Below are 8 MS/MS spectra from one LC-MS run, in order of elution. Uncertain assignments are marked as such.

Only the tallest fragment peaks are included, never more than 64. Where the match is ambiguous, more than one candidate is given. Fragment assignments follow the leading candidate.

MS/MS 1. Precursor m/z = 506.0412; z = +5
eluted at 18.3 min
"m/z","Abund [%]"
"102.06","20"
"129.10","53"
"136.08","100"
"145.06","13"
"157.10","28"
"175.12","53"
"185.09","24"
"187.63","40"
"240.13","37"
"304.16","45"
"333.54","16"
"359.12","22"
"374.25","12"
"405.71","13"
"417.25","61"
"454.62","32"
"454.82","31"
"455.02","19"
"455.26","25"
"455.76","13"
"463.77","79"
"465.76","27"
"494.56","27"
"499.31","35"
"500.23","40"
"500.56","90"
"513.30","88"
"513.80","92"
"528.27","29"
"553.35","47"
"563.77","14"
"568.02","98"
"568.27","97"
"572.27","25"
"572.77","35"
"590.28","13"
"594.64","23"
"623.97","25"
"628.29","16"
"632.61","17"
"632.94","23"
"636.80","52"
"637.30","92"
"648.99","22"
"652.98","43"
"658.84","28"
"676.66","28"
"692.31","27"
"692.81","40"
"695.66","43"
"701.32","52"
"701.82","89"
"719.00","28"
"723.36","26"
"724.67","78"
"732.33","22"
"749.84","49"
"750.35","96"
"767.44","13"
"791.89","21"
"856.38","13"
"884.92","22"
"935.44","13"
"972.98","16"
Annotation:
m/z 175.12: y1
m/z 374.25: y3
m/z 187.63: y3^2
m/z 465.76: y8^2
m/z 658.84: y11^2
m/z 723.36: y12^2
m/z 791.89: y13^2
m/z 528.27: y13^3
m/z 884.92: y15^2
m/z 590.28: y15^3
m/z 935.44: y16^2
m/z 623.97: y16^3
m/z 652.98: y17^3
m/z 676.66: y18^3
m/z 695.66: y19^3
m/z 724.67: y20^3
m/z 454.62: y21^5
m/z 240.13: b3-H2O
m/z 359.12: internal DGDA
m/z 102.06: immonium E
m/z 454.82: y21^5 13C
Sequence: ASVPSGASTGEHEAWELRDGDAKR, fairly high, 90%

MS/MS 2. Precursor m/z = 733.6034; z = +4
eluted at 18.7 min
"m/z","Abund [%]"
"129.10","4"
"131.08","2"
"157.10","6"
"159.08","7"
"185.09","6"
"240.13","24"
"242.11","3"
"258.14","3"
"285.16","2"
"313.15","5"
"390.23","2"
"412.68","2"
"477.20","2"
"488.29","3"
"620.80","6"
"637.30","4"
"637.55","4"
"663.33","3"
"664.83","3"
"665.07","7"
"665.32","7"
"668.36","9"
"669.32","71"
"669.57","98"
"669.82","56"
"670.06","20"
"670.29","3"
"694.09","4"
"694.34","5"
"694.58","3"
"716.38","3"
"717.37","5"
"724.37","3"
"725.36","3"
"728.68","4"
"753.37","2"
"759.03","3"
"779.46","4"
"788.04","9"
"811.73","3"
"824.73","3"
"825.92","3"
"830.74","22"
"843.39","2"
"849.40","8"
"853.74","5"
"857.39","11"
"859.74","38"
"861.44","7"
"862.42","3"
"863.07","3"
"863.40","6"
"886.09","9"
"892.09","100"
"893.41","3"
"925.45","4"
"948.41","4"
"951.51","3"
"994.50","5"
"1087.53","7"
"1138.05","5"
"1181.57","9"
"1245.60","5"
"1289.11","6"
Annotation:
m/z 131.08: y3^2
m/z 779.46: y7
m/z 390.23: y7^2
m/z 951.51: y9
m/z 668.36: y12^2
m/z 825.92: y14^2
m/z 861.44: y15^2
m/z 994.50: y17^2
m/z 663.33: y17^3
m/z 1087.53: y19^2
m/z 725.36: y19^3
m/z 1138.05: y20^2
m/z 759.03: y20^3
m/z 1181.57: y21^2
m/z 788.04: y21^3
m/z 811.73: y22^3
m/z 1245.60: y23^2
m/z 830.74: y23^3
m/z 1289.11: y24^2
m/z 859.74: y24^3
m/z 892.09: y25^3
m/z 669.32: y25^4
m/z 694.09: y26^4
m/z 159.08: b2
m/z 258.14: b3
m/z 129.10: y1-H2O
m/z 724.37: y13-NH3^2
m/z 240.13: b3-H2O
m/z 157.10: internal PS-CO
m/z 185.09: internal PS
m/z 242.11: internal PSG
m/z 313.15: internal PSGA
m/z 669.57: y25^4 13C
m/z 669.82: y25^4 13C2
m/z 670.06: y25^4 13C3
m/z 694.34: y26^4 13C
m/z 694.58: y26^4 13C2
Sequence: ASVPSGASTGEHEAWELRDGDAKRYGGK, high, 99%

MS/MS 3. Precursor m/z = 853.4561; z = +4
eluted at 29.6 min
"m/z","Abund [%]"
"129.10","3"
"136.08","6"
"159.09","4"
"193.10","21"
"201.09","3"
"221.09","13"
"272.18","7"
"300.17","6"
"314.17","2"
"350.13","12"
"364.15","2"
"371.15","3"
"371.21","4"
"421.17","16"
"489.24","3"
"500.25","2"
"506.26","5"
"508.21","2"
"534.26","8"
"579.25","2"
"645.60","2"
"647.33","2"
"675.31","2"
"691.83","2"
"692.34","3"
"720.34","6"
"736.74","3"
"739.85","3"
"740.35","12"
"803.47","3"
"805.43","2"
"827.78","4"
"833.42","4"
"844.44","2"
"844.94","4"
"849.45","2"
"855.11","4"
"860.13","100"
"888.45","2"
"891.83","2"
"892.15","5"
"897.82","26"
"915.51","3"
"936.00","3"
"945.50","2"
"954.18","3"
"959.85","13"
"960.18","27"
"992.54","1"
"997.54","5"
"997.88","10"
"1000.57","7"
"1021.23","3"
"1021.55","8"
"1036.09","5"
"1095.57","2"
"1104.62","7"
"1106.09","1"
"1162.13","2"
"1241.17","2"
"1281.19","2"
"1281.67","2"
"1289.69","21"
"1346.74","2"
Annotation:
m/z 803.47: y7
m/z 915.51: y16^2
m/z 1000.57: y18^2
m/z 1036.09: y19^2
m/z 1104.62: y20^2
m/z 736.74: y20^3
m/z 1162.13: y21^2
m/z 1241.17: y23^2
m/z 827.78: y23^3
m/z 1289.69: y24^2
m/z 860.13: y24^3
m/z 897.82: y25^3
m/z 959.85: y26^3
m/z 997.54: y27^3
m/z 1021.23: y28^3
m/z 221.09: b2
m/z 350.13: b3
m/z 421.17: b4
m/z 534.26: b5
m/z 720.34: b6
m/z 833.42: b7
m/z 193.10: a2
m/z 506.26: a5
m/z 692.34: a6
m/z 805.43: a7
m/z 201.09: internal EA
m/z 272.18: internal LW-CO
m/z 300.17: internal LW
m/z 314.17: internal EAL
m/z 364.15: internal YEA
m/z 371.15: internal PGTD
m/z 371.21: internal ALW
m/z 500.25: internal EALW
m/z 508.21: internal PGTDH
m/z 579.25: internal PGTDHA
m/z 136.08: immonium Y
m/z 159.09: immonium W
m/z 960.18: y26^3 13C
m/z 997.88: y27^3 13C
m/z 1021.55: y28^3 13C
Sequence: GYEALWLPGTDHAGIATQVRVEKDLKQTTGR, fairly high, 90%
Protein's organism: Akkermansia muciniphila

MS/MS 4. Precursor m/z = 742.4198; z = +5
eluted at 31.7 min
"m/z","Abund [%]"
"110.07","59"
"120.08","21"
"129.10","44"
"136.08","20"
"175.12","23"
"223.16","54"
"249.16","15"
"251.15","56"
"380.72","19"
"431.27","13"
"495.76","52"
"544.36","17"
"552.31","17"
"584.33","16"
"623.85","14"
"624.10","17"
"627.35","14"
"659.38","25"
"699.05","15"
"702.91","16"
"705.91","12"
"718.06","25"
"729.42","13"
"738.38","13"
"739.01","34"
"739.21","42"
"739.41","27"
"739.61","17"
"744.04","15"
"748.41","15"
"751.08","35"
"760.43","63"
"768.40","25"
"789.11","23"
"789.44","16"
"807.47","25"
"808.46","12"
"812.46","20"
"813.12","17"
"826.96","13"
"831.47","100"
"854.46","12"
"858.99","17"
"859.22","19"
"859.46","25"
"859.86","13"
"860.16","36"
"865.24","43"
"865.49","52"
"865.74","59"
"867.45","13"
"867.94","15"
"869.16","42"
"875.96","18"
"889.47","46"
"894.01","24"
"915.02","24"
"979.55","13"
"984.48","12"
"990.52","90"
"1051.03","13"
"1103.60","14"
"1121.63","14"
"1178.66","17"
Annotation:
m/z 175.12: y1
m/z 431.27: y3
m/z 544.36: y4
m/z 659.38: y5
m/z 760.43: y6
m/z 380.72: y6^2
m/z 889.47: y7
m/z 990.52: y8
m/z 495.76: y8^2
m/z 1103.60: y9
m/z 552.31: y9^2
m/z 729.42: y13^2
m/z 807.47: y15^2
m/z 584.33: y16^3
m/z 627.35: y17^3
m/z 251.15: b2
m/z 702.91: b11^2
m/z 915.02: b15^2
m/z 979.55: b16^2
m/z 699.05: b17^3
m/z 718.06: b18^3
m/z 751.08: b19^3
m/z 812.46: b21^3
m/z 831.47: b22^3
m/z 869.16: b23^3
m/z 1178.66: b31^3
m/z 223.16: a2
m/z 739.01: parent-NH3^5
m/z 110.07: immonium H
m/z 136.08: immonium Y
m/z 739.21: parent-NH3^5 13C
m/z 739.41: parent-NH3^5 13C2
m/z 739.61: parent-NH3^5 13C3
Sequence: HILYTHRIEKLPLVDEHGVLAGLITETDIQKR, high, 98%
Protein's organism: Akkermansia muciniphila

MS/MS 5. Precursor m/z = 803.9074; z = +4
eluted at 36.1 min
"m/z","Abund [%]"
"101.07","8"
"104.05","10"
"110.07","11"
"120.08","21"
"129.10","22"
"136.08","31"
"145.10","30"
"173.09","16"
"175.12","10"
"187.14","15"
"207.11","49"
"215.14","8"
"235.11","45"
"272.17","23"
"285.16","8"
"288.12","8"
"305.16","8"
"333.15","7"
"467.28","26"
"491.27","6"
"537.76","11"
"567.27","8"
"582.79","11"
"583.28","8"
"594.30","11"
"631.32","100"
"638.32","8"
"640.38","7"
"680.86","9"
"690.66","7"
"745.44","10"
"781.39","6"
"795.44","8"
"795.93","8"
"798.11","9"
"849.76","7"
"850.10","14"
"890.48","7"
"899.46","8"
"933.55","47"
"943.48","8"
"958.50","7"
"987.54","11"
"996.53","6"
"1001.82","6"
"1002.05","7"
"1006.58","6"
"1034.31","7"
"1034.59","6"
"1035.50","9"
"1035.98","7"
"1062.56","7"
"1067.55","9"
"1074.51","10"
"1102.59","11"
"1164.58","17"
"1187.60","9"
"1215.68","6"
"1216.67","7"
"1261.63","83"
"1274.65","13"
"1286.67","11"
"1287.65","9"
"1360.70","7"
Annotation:
m/z 1164.58: y10
m/z 582.79: y10^2
m/z 1261.63: y11
m/z 631.32: y11^2
m/z 1360.70: y12
m/z 680.86: y12^2
m/z 849.76: y24^3
m/z 235.11: b2
m/z 129.10: y1-H2O
m/z 943.48: y17-NH3^2
m/z 207.11: a2
m/z 285.16: internal VGGA
m/z 333.15: internal GGAF
m/z 104.05: immonium M
m/z 120.08: immonium F
m/z 136.08: immonium Y
m/z 850.10: y24^3 13C
Sequence: AYVGGAFPSACGKTNLAMLVPPASYREAGWK, low, 60%; else anything else, low, 40%

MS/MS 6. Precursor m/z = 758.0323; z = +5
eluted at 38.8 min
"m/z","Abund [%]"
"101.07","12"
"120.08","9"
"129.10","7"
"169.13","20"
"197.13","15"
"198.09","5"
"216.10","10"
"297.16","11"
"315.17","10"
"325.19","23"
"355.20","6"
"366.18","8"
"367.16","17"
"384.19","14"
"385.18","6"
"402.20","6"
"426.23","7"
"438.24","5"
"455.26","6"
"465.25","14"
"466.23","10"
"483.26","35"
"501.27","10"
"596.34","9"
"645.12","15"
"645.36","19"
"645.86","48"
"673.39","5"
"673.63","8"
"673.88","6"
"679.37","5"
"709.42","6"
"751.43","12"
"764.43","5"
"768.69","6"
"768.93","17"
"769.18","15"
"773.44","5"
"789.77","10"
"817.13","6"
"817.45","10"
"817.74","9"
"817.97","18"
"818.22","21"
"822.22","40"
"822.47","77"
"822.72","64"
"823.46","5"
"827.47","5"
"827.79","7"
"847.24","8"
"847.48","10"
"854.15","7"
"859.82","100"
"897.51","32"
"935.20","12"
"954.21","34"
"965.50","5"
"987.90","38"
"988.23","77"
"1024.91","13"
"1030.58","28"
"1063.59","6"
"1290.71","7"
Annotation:
m/z 817.45: y8
m/z 751.43: y21^3
m/z 789.77: y22^3
m/z 827.47: y23^3
m/z 859.82: y24^3
m/z 897.51: y25^3
m/z 935.20: y26^3
m/z 954.21: y27^3
m/z 987.90: y28^3
m/z 1030.58: y29^3
m/z 1063.59: y30^3
m/z 216.10: b2
m/z 315.17: b3
m/z 402.20: b4
m/z 501.27: b5
m/z 129.10: y1-H2O
m/z 198.09: b2-H2O
m/z 297.16: b3-H2O
m/z 384.19: b4-H2O
m/z 385.18: b4-NH3
m/z 483.26: b5-H2O
m/z 679.37: b7-H2O
m/z 965.50: b10-H2O
m/z 101.07: a1
m/z 325.19: internal PVQ
m/z 426.23: internal PVQT
m/z 596.34: internal PVQTGI
m/z 988.23: y28^3 13C
Sequence: QSVSVPVQTGILPIDAMIPIGRGQRELIIGDRATGK, fairly high, 90%
Protein's organism: Akkermansia muciniphila

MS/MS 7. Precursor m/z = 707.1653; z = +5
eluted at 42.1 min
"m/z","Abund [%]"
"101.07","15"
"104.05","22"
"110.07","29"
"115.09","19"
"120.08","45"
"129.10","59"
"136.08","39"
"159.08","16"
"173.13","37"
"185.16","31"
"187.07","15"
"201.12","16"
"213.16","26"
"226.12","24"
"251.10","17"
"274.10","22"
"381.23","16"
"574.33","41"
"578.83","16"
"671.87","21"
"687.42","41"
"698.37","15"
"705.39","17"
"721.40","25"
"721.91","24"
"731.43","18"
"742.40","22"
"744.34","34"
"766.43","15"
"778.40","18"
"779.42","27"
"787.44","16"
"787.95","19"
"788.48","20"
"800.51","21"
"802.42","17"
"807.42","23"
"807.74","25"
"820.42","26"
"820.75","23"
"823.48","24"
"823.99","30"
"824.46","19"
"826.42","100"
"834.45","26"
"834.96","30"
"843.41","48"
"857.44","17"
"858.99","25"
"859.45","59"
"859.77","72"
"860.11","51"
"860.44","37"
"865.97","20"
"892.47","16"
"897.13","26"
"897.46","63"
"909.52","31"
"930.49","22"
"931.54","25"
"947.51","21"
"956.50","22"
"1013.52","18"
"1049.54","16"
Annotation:
m/z 381.23: y3
m/z 766.43: y7
m/z 807.42: y22^3
m/z 826.42: y23^3
m/z 859.45: y24^3
m/z 897.13: y25^3
m/z 159.08: b2
m/z 274.10: b3
m/z 744.34: b7
m/z 843.41: b8
m/z 956.50: b9
m/z 779.42: b15^2
m/z 129.10: y1-H2O
m/z 101.07: immonium Q
m/z 104.05: immonium M
m/z 110.07: immonium H
m/z 897.46: y25^3 13C
Sequence: TGDIDELVLVGGMTRMPAVQEMAHTLAGKEPHK, fairly high, 90%
Protein's organism: Akkermansia muciniphila

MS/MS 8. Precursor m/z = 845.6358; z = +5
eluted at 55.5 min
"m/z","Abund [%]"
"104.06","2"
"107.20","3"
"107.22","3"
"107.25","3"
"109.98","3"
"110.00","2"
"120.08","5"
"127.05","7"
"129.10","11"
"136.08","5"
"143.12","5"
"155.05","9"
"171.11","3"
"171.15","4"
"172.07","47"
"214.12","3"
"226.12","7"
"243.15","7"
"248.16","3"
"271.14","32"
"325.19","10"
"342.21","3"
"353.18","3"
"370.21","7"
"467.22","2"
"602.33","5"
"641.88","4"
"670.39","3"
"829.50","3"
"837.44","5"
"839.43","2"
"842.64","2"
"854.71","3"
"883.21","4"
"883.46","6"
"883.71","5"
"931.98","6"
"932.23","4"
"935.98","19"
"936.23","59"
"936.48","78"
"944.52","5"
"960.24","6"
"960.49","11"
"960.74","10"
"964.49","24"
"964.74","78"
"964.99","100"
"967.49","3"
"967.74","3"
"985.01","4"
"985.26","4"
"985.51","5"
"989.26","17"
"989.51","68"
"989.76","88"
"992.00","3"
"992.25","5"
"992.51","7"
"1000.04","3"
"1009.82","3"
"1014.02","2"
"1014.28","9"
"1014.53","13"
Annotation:
m/z 248.16: y2
m/z 602.33: y5
m/z 829.50: y7
m/z 944.52: y8
m/z 641.88: y11^2
m/z 670.39: y12^2
m/z 837.44: y21^3
m/z 172.07: b2
m/z 271.14: b3
m/z 370.21: b4
m/z 129.10: y1-H2O
m/z 155.05: b2-NH3
m/z 353.18: b4-NH3
m/z 467.22: b5-NH3
m/z 243.15: a3
m/z 342.21: a4
m/z 104.06: immonium M
m/z 120.08: immonium F
m/z 136.08: immonium Y
Sequence: GNVVNPDDIVREYGADSLRLYEMFMGPLKDVKPWATK, fairly high, 90%
Protein's organism: Akkermansia muciniphila

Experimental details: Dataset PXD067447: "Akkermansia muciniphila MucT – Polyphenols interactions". The sample derives from Akkermansia muciniphila ATCC BAA-835. Conditions of this sample: strain: MucT (ATCC BAA-835); material: cells; medium: basal medium; treatment: vehicle control; time: 21 h. Proteins were digested with trypsin. Mass spectrometer: Orbitrap Exploris 480. Fragmentation method: HCD.